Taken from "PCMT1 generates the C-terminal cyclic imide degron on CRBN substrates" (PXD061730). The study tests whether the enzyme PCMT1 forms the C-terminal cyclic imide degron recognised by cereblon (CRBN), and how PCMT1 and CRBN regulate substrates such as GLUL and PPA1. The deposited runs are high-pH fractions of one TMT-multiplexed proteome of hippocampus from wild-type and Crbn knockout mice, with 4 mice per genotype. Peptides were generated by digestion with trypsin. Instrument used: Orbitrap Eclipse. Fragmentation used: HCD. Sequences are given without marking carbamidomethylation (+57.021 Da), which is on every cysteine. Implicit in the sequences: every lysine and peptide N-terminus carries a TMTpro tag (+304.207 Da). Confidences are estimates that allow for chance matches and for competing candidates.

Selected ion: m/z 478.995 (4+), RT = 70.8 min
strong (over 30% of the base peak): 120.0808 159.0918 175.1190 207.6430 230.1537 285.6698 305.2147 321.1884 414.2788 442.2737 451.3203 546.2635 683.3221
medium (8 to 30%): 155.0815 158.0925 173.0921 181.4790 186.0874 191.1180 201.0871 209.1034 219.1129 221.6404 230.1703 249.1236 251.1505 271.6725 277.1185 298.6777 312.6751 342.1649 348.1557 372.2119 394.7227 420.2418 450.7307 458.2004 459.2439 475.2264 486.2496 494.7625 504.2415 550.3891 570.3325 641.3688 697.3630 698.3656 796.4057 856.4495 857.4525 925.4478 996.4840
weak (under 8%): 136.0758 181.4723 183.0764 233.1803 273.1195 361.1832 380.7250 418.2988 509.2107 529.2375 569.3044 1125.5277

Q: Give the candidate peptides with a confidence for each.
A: HQAFEAELHANADR
Est. probability: 0.99

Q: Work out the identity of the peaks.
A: b1 = 442.2737; y5 = 546.2635; b2²⁺ = 285.6698; y1 = 175.1190; immonium F = 120.0808; a1 = 414.2788; y6 = 683.3221; b3²⁺ = 321.1884; cleaved tag = 305.2147; y4 = 475.2264; y6²⁺ = 342.1649; b1²⁺ = 221.6404; int. FE = 277.1185; int. AF-CO = 191.1180; b5²⁺ = 459.2439; y7 = 796.4057; int. HA = 209.1034; int. AFE = 348.1557; y9 = 996.4840; int. EA = 201.0871; y1-NH3 = 158.0925; int. FE-CO = 249.1236; int. AF = 219.1129; b5-NH3²⁺ = 450.7307; int. LH = 251.1505; y4-NH3 = 458.2004; b3 = 641.3688; y8 = 925.4478; b4²⁺ = 394.7227; b2 = 570.3325; b3-NH3²⁺ = 312.6751; int. AN = 186.0874; int. EA-CO = 173.0921; b6-NH3²⁺ = 486.2496; b6²⁺ = 494.7625; y5-NH3 = 529.2375; y3 = 361.1832; y2-NH3 = 273.1195; int. EA-H2O = 183.0764; y10 = 1125.5277

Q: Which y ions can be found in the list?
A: y1, y3, y4, y5, y6, y7, y8, y9 and y10.